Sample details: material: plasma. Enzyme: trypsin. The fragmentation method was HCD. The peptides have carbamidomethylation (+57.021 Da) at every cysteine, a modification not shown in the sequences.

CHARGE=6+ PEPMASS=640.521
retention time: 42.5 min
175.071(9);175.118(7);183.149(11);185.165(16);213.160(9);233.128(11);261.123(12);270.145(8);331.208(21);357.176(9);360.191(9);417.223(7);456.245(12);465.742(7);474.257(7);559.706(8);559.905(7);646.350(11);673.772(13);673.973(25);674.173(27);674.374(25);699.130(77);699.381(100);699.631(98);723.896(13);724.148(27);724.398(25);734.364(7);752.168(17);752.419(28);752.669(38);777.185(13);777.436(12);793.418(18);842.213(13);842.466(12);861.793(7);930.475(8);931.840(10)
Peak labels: 175.118 (y1 +R), 331.208 (y3 +GV), 646.350 (y6 +ISD), 793.418 (y7 +F), 930.475 (y8 +H), 465.742 (y8(2+)), 861.793 (y23(3+)), 931.840 (y25(3+) +PL), 175.071 (b2 +SS), 474.257 (b5 +LSV), 734.364 (b7 +PY), 270.145 (b3-H2O), 357.176 (b4-H2O), 456.245 (b5-H2O)
Plausible peptides:
1) SSLSVPYVIVPLKTGLQEVEVKAAVYHHFISDGVR	very likely
PTMs: none
Calculated monoisotopic mass: 3837.0829 Da
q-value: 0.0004
Residues the ladder does not order: L3-V5, P6-Y7, V8-V10, P11-L12, K13-H27, I30-D32, G33-V34